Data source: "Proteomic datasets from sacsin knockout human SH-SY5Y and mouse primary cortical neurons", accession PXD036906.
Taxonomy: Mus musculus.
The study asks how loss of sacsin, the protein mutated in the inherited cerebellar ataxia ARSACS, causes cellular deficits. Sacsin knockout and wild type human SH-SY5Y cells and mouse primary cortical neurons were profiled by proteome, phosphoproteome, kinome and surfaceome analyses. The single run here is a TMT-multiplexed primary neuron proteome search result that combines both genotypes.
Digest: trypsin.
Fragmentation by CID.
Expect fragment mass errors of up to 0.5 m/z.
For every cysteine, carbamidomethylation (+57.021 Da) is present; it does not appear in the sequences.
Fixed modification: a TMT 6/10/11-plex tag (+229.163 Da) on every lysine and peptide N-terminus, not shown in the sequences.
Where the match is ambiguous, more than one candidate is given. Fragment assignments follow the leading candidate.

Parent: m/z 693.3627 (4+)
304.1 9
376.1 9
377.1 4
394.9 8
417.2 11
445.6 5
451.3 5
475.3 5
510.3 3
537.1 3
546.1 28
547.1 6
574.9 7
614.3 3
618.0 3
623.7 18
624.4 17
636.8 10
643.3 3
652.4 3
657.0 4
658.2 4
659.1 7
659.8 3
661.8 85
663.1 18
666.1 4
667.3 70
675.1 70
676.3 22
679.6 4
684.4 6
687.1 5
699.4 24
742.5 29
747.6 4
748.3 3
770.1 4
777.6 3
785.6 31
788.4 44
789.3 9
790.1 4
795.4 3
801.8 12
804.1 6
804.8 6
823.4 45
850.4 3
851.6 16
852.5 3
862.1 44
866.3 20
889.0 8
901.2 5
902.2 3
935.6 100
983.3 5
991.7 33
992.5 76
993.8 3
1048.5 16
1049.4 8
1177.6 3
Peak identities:
  304.1 y2 +ER
  417.2 y3 +I
  675.1 y5 +EE
  788.4 y6 +I
  394.9 y6(2+)
  451.3 y7(2+) +L
  1048.5 y8 +F
  862.1 b14(2+)
  935.6 b15(2+) +F
  992.5 b16(2+) +L
  1177.6 b19(2+) +IEE
  658.2 y5-17
  795.4 b13-18(2+)
  676.3 y5 isotope
  789.3 y6 isotope
  1049.4 y8 isotope
Proposed sequence: MVISNPAATHQDIDFLIEEIER, highly likely
Elemental formula: C119[13C]4H197N30[15N]O39S
Calculated mass: 2769.4210 Da
Mass error: +0.2 ppm
Intensity explained: 42%
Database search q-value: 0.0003
Precursor neutral mass: 2769.422 Da